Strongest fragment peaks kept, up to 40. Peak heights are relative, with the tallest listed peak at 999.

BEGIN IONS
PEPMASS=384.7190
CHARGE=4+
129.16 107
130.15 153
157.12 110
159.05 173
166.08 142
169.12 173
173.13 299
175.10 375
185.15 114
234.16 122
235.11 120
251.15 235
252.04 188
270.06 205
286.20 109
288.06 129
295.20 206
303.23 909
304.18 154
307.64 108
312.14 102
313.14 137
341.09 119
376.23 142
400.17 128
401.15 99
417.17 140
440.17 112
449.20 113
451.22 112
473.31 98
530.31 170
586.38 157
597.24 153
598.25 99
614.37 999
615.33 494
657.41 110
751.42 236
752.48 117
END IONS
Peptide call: EGTAISLIHPVDKR (90%)
Modified residues: none
Calculated monoisotopic mass: 1534.8467 Da
Error: +0.1 ppm
Organism: Trichodesmium erythraeum
Residues the ladder does not order: E1-T3, A4-I8, P10-D12
Labelled peaks: 157.12 y1-H2O+, 159.05 a2+, 175.10 y1+, 286.20 y2-NH3+, 288.06 b3+, 303.23 y2+, 307.64 y5++, 376.23 y6++, 614.37 y5+, 615.33 y5+ isotope, 751.42 y6+, 752.48 y6+ isotope

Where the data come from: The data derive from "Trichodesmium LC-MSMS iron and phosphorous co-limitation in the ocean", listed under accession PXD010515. The sample was obtained from Trichodesmium erythraeum IMS101. Recorded for this sample: strain: IMS101. Protease for the digest: trypsin. Recorded on Orbitrap Fusion. Expect fragment mass errors of up to 0.5 m/z.